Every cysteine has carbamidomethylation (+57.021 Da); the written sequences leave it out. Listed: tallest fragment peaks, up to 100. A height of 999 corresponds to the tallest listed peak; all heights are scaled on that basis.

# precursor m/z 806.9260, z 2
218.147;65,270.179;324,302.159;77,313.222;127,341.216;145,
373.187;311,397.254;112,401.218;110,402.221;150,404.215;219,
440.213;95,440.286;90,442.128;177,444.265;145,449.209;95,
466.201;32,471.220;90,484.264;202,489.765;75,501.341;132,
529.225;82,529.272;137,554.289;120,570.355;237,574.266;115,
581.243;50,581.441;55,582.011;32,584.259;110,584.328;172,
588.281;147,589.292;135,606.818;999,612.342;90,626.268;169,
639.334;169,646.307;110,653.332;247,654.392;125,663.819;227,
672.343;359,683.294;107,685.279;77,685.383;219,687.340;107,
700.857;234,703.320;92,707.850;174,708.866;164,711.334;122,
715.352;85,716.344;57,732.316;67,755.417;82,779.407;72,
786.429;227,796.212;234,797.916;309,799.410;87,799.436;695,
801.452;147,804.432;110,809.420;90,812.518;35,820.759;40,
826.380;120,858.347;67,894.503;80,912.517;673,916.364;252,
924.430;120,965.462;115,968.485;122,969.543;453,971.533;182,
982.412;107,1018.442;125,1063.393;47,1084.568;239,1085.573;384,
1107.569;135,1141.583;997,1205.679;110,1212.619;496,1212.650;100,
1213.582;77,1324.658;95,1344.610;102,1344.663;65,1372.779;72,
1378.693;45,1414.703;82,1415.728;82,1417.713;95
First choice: VVAMAGDGINDAPALAK
Assignment confidence: firm, 99%
Other candidates: -
PTMs: none
Chemical formula: C69H117N19O23S
Precursor mass error: +5.2 ppm
Bond coverage: 11 of 16
Observed mass: 1611.837 Da
Fragment annotation: {"y13++": 606.82, "y12": 1141.58, "y8": 799.44, "y9": 912.52, "y13": 1212.62, "y10": 969.54, "y14++": 672.34, "b3": 270.18, "int VAMA": 373.19, "precursor-H2O++": 797.92, "y11": 1084.57, "y6": 570.36, "y14-NH3++": 663.82, "y7": 685.38, "y15++": 707.85, "b6": 529.27, "y3-H2O": 313.22, "b4": 401.22, "y15": 1414.70, "y9-H2O": 894.50, "y2": 218.15, "b15-NH3": 1378.69}

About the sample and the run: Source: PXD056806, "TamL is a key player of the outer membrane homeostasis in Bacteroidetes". Organism: Flavobacterium johnsoniae. The sample: medium: CYE medium. Protease for the digest: trypsin. Data acquired on timsTOF Pro.